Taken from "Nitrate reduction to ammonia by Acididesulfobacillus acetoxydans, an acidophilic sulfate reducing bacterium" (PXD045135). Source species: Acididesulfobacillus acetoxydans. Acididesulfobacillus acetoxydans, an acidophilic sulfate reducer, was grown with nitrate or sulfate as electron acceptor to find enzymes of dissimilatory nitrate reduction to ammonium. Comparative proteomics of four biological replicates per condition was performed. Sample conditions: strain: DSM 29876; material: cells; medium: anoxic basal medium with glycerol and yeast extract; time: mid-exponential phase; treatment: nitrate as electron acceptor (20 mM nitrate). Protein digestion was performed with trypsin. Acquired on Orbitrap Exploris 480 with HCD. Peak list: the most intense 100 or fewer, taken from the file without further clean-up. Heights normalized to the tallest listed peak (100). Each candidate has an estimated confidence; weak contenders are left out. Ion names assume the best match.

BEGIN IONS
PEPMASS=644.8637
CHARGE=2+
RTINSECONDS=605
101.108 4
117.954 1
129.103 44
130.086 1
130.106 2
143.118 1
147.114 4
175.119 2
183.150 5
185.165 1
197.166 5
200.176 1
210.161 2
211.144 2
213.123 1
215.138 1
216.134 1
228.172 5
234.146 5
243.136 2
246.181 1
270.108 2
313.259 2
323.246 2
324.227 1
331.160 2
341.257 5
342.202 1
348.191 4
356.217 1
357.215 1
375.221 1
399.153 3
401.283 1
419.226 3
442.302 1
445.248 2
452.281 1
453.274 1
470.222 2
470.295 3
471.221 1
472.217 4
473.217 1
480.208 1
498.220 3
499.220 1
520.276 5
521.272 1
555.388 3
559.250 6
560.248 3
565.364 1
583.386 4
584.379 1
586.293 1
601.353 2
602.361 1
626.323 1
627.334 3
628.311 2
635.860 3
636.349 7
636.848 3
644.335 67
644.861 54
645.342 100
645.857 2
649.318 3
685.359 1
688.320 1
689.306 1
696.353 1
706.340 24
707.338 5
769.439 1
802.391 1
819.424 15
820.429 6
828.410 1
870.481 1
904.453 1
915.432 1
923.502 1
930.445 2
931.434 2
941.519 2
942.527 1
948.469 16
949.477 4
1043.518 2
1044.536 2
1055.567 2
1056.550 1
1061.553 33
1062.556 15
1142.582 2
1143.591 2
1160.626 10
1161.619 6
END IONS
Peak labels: 101.108 = a1, 129.103 = y1-H2O, 130.086 = y1-NH3, 130.106 = y1-H2O 13C, 147.114 = y1, 200.176 = a2, 210.161 = b2-H2O, 211.144 = b2-NH3, 215.138 = internal LE-CO, 216.134 = y2-H2O, 228.172 = b2, 234.146 = y2, 243.136 = internal LE, 313.259 = a3, 323.246 = b3-H2O, 324.227 = b3-NH3, 331.160 = y3-NH3, 341.257 = b3, 342.202 = internal VLE, 348.191 = y3, 356.217 = internal LEI, 419.226 = y4, 442.302 = a4, 453.274 = b4-NH3, 470.295 = b4, 520.276 = y5, 555.388 = a5, 583.386 = b5, 635.860 = parent-H2O²⁺, 636.349 = parent-NH3²⁺, 636.848 = parent-NH3²⁺ 13C, 644.861 = parent²⁺, 649.318 = y6, 688.320 = y7-H2O, 689.306 = y7-NH3, 706.340 = y7, 707.338 = y7 13C, 769.439 = b7, 802.391 = y8-NH3, 819.424 = y8, 820.429 = y8 13C, 930.445 = y9-H2O, 931.434 = y9-NH3, 948.469 = y9, 949.477 = y9 13C, 1044.536 = y10-NH3, 1055.567 = b10, 1061.553 = y10, 1062.556 = y10 13C, 1143.591 = y11-NH3, 1160.626 = y11, 1161.619 = y11 13C
First choice: KVLEIGETANSK
Est. probability: 99%
Elemental formula: C55H97N15O20 | Monoisotopic mass: 1287.7034 Da | Precursor error: +7.3 ppm | Intensity explained: 57% | Bonds covered: 11 of 11 | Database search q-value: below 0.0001 | Protein: 4Fe-4S ferredoxin-type iron-sulfur binding domain profile (DEACI_0620, A0A8S0WLE8) | Protein positions: 26-37 | Order not shown by the fragments: none